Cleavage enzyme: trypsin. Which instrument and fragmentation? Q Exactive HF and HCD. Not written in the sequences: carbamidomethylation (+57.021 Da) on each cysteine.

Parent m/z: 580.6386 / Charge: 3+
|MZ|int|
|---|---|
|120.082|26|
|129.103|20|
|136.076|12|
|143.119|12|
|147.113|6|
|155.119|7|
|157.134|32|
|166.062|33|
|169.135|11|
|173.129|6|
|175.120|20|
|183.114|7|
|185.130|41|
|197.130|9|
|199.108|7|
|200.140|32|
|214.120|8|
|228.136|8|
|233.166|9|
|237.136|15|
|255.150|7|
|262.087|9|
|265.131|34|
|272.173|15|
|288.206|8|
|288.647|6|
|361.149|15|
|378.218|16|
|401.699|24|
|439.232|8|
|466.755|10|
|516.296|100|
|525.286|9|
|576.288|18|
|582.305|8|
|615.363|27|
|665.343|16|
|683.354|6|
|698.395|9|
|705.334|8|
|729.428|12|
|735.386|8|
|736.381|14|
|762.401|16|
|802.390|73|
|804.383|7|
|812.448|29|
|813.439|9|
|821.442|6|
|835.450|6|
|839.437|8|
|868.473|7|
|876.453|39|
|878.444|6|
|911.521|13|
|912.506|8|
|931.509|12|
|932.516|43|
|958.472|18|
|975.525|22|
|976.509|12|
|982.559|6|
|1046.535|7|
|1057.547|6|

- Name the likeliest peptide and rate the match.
  [Formyl]-HVLFGTVGVPEHTYR (fairly high)

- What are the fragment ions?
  [(120.08, "Imm-F"), (136.08, "Imm-Y"), (166.06, "b1"), (175.12, "y1"), (237.14, "a2"), (265.13, "b2"), (288.65, "y4++"), (378.22, "b3"), (401.70, "y6++"), (439.23, "y3"), (525.29, "b4"), (576.29, "y4"), (582.31, "b5"), (665.34, "b6-H2O"), (683.35, "b6"), (705.33, "y5"), (802.39, "y6"), (821.44, "b8-H2O"), (839.44, "b8"), (958.47, "y8"), (1057.55, "y9")]

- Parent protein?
  Thy-1 membrane glycoprotein (THY1, P04216), residues 61 to 75.

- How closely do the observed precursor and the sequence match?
  The expected m/z is 580.6336, making the error +8.5 ppm.

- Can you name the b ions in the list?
  b1, b2, b3, b4, b5, b6 and b8.

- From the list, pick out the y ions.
  y1, y3, y4, y5, y6, y8 and y9.